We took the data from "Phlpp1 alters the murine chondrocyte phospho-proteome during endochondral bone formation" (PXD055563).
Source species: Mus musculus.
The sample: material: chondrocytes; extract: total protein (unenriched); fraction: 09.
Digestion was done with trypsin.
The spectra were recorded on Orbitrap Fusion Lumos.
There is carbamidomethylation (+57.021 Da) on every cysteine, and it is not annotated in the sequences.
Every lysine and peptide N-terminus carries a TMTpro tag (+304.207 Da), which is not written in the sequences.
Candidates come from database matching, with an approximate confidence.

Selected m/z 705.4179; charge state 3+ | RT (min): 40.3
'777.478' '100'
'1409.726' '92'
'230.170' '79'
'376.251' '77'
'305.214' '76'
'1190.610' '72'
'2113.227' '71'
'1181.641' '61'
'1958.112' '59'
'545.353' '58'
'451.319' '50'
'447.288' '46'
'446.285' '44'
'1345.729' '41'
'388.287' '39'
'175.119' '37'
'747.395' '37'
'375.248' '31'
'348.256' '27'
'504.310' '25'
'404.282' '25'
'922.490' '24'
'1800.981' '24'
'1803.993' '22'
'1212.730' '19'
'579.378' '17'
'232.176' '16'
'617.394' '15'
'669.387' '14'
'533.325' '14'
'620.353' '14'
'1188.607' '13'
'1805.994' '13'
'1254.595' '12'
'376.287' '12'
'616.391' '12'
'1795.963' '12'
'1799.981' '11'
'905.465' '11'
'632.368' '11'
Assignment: AQQDTGKPTQK (99%)
Modifications: only the fixed ones
Chemical formula: C73[13C]21H159N19[15N]6O28
From protein: ESF1 homolog (Esf1, Q3V1V3)
Residues: 805-815
Neutral mass: 2113.232 Da
Explained peaks: 305.214: intact tag | 348.256: a1 | 376.251: b1 | 451.319: y1 | 504.310: b2 | 579.378: y2 | 632.368: b3 | 669.387: b7^2 | 747.395: b4 | 777.478: y4 | 905.465: b6